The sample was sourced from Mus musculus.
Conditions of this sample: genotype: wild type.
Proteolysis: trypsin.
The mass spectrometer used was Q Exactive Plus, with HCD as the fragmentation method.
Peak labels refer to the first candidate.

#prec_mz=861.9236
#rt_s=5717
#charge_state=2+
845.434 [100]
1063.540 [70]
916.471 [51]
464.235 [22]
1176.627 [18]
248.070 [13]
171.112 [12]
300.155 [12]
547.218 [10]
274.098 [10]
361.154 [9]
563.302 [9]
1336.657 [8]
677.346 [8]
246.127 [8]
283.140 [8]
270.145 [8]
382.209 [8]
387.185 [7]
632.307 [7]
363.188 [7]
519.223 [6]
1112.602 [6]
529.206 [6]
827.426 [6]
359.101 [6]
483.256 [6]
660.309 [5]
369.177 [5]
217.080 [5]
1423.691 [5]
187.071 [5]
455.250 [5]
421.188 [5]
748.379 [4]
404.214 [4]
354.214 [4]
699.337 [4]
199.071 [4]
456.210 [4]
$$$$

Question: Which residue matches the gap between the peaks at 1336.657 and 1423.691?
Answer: The gap equals 87.034 and corresponds to serine (S), which has a residue mass of 87.032.

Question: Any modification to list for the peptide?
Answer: Yes, specifically carbamidomethylation on C5.

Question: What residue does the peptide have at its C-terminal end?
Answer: K (lysine).

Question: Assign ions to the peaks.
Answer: 363.188 [y3], 464.235 [y4], 563.302 [y5], 677.346 [y6], 748.379 [y7], 845.434 [y8], 916.471 [y9], 1063.540 [y10], 1176.627 [y11], 1336.657 [y12], 1423.691 [y13], 171.112 [b2], 300.155 [b3], 387.185 [b4], 547.218 [b5], 827.426 [y8-H2O], 369.177 [b4-H2O], 529.206 [b5-H2O], 519.223 [a5], 187.071 [int GE], 199.071 [int ES-H2O], 217.080 [int ES], 248.070 [int SC[+57.0215]], 283.140 [int PAN], 361.154 [int SC[+57.0215]I], 382.209 [int PANV], 421.188 [int C[+57.0215]IF], 483.256 [int PANVT]

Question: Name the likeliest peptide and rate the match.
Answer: LGESC[+57.0215]IFAPANVTSEK
Probability correct: 99%
Next best: none